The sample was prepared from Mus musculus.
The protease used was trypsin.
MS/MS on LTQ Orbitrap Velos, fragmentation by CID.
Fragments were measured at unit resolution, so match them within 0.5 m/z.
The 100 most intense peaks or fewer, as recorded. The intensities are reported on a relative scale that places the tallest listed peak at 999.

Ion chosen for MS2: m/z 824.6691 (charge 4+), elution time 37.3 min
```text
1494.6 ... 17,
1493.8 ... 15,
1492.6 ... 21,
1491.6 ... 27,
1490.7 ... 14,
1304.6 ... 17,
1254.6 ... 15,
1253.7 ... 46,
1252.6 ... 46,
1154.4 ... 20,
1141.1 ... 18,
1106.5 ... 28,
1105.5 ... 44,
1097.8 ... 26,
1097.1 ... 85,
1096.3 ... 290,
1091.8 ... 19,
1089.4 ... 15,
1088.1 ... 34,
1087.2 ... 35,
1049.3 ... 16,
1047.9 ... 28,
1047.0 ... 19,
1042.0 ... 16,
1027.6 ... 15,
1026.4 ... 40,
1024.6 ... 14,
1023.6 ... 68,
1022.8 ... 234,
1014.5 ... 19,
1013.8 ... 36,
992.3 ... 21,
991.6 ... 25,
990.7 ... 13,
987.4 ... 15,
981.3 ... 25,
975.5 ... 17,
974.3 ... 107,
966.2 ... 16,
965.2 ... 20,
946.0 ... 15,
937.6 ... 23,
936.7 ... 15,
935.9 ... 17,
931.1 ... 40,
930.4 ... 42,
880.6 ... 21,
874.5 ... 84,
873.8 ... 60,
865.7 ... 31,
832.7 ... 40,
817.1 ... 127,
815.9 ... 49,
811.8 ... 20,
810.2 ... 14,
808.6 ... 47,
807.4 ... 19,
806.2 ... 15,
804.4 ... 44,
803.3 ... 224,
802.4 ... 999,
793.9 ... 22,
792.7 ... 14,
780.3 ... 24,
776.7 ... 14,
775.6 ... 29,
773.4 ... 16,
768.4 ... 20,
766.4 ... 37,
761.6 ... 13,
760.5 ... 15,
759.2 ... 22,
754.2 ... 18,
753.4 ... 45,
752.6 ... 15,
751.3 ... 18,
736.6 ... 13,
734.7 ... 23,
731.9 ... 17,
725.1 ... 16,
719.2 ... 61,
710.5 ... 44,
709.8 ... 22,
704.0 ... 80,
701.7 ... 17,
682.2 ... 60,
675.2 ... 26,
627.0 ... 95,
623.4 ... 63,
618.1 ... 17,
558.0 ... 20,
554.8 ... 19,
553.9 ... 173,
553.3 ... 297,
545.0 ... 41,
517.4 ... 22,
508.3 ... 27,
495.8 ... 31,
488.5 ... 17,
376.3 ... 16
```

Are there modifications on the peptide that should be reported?
Yes (a TMT 6/10/11-plex tag on the N-terminus and a TMT 6/10/11-plex tag on K23).

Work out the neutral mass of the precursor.
Subtract 1.00728 from the m/z and multiply the result by 4: 3294.647 Da.

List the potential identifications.
  [+229.1629]-RQFEAEDFPSLNPEYEREPNQNK[+229.1629]: very high

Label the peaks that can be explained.
b7(2+) = 553.3 | y16(2+) = 1096.3 | y15(2+) = 1022.8 | y11(2+) = 817.1 | y14(2+) or b22(3+) = 974.3 | b8(2+) = 627.0 | y9(2+) = 704.0 | y19(2+) = 1253.7 | b8 = 1252.6 | b7 = 1105.5 | b12(2+) = 832.7 | b6(2+) = 495.8 | b11(2+) = 775.6 | b7 M+1 = 1106.5 | y10(2+) = 768.4

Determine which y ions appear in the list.
y9, y10, y11, y15, y16 and y19.